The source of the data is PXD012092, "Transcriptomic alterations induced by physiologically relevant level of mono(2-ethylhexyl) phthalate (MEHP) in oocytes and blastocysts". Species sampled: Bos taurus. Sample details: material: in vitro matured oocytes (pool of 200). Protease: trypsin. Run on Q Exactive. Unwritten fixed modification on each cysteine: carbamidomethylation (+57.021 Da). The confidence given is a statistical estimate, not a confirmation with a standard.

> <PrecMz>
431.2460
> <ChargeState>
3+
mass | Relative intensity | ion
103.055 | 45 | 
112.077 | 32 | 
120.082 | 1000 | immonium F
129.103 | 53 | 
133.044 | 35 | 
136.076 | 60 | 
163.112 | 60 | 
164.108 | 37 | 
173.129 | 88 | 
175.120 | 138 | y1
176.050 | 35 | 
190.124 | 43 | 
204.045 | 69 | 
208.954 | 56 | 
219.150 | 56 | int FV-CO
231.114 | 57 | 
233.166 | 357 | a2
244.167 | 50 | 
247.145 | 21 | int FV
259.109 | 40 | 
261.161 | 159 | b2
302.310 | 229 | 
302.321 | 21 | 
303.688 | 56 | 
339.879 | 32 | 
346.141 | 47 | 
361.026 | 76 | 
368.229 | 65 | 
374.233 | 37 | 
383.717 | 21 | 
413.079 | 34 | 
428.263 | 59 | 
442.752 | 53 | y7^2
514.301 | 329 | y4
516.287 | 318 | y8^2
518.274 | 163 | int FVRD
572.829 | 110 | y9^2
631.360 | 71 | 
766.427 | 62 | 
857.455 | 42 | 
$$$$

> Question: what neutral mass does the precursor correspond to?
Neutral mass = 3 × (m/z − 1.00728) = 1290.716 Da.

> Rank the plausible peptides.
FLFVRDPLER [confident]

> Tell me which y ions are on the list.
y1, y4, y7, y8 and y9.

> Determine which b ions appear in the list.
b2.